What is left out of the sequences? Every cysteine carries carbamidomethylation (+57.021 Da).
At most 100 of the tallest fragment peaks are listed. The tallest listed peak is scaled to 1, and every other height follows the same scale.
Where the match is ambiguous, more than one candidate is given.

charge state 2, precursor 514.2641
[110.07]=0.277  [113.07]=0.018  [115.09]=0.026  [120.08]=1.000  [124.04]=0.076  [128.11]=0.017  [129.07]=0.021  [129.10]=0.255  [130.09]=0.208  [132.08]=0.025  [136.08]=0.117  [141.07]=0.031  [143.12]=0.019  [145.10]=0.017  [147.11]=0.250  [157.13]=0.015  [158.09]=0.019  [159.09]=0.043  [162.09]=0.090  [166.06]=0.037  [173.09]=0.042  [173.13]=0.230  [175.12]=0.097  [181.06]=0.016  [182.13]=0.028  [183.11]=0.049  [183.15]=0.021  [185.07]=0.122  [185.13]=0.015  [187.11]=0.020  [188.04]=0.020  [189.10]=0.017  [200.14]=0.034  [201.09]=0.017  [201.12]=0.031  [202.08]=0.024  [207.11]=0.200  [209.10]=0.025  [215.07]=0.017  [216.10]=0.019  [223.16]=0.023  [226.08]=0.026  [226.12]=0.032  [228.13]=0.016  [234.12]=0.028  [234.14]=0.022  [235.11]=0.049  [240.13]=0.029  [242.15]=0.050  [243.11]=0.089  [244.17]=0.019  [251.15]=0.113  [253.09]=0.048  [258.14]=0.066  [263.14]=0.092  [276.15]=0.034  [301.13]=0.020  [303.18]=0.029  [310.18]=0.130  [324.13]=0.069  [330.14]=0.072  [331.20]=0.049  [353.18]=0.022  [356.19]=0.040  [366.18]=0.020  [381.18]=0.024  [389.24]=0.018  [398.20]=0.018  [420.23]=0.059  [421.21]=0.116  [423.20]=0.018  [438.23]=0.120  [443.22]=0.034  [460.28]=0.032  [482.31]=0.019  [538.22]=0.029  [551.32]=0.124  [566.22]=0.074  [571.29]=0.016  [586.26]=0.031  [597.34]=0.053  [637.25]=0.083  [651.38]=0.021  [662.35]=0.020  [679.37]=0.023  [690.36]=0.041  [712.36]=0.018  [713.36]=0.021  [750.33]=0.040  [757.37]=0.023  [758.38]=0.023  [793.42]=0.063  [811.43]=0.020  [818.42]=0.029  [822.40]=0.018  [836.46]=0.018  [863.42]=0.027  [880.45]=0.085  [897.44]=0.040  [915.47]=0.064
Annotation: y1 = 147.11; y2 = 310.18; y3 = 438.23; y4 = 551.32; y5 = 679.37; y6 = 793.42; y7 = 880.45; b2 = 235.11; y1-18 = 129.10; y1-17 = 130.09; y3-18 = 420.23; y3-17 = 421.21; y5-17 = 662.35; y7-17 = 863.42; a2 = 207.11; int(SN) = 202.08; int(QI) = 242.15; int(NQ) = 243.11; int(SNQ) = 330.14; int(NQI) = 356.19; int(SNQI) = 443.22; imm(F) = 120.08; imm(Y) = 136.08
Leading candidate: FSNQIQYK
Probability: 99%
Error: +0.2 ppm; Matched intensity: 51%; Precursor neutral mass: 1026.514 Da; Order not shown by the fragments: none

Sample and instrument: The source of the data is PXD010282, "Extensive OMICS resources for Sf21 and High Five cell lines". Organisms in this study: Spodoptera frugiperda and Trichoplusia ni. Experimental condition: strain: Sf21; material: cells; extract: tryptic peptides, high pH reversed-phase prefractionated; method: MaxQuant Andromeda peak list, HCD FTMS. enzyme=trypsin. Note that fragments of known charge are reported as if singly charged.